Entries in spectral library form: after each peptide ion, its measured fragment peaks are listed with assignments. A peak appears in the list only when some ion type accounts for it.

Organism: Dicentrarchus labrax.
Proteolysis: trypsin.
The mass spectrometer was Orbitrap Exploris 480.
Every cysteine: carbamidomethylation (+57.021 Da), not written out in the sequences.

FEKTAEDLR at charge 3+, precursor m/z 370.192
120.081	100	imm(F)
175.119	13	y(1)
240.134	13	EK-18 internal
249.123	5	a(2)
258.145	2	EK internal
288.203	36	y(2)
403.230	11	y(3)
416.728	4	y(7)^2
472.247	6	y(8)-18^2
514.266	3	y(4)-18
532.273	9	y(4)
603.309	11	y(5)
686.345	5	y(6)-18
704.356	21	y(6)
Match probability: 0.99

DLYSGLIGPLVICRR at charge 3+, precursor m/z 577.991
136.076	79	imm(Y)
175.119	10	y(1)
201.123	93	a(2)
229.118	24	b(2)
258.146	7	SGL internal
485.786	19	y(8)^2
542.327	25	y(9)^2
627.379	48	y(11)^2
661.893	7	y(12)-18^2
670.896	100	y(12)^2
752.427	72	y(13)^2
953.538	14	y(8)-17
970.558	7	y(8)
Match probability: 0.99